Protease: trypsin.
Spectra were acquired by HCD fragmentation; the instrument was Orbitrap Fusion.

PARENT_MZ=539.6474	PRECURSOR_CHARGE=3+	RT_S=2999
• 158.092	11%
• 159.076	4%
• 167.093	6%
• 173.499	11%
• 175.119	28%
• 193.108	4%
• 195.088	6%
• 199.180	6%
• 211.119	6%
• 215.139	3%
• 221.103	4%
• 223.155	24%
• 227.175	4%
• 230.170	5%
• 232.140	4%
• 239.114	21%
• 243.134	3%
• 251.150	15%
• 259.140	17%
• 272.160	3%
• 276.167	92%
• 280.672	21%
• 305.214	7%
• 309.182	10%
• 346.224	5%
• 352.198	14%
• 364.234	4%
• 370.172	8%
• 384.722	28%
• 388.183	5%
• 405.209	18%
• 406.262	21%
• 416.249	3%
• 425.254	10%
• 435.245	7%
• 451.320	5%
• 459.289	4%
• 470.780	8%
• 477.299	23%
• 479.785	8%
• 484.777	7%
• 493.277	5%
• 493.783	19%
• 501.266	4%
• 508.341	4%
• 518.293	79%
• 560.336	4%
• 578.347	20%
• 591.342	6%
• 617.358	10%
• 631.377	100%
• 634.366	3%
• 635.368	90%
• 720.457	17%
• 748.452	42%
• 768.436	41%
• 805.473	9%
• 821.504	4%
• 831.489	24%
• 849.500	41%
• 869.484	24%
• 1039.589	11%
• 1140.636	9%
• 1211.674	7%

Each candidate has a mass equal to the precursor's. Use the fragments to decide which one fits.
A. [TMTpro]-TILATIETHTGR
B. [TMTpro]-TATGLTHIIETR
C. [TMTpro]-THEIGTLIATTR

B, sequence [TMTpro]-TATGLTHIIETR. Matched b and y ions stand at 4 for A, 19 for B and 5 for C.

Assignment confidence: near certain, 99%
Matched peaks:
  175.119 y1
  276.167 y2
  405.209 y3
  518.293 y4
  631.377 y5
  768.436 y6
  384.722 y6 2+
  869.484 y7
  435.245 y7 2+
  1039.589 y9
  1140.636 y10
  1211.674 y11
  406.262 b1
  477.299 b2
  578.347 b3
  635.368 b4
  748.452 b5
  849.500 b6
  493.783 b7 2+
  158.092 y1-NH3
  259.140 y2-NH3
  388.183 y3-NH3
  501.266 y4-NH3
  459.289 b2-H2O
  560.336 b3-H2O
  617.358 b4-H2O
  831.489 b6-H2O
  484.777 b7-H2O 2+
  720.457 a5
  821.504 a6
  159.076 internal TG
  199.180 internal II-CO
  211.119 internal TH-CO
  215.139 internal LT
  221.103 internal TH-H2O
  223.155 internal HI-CO
  227.175 internal II
  239.114 internal TH
  243.134 internal IE
  251.150 internal HI
  272.160 internal TGL
  352.198 internal LTH
  364.234 internal HII
  493.277 internal HIIE
  305.214 intact tag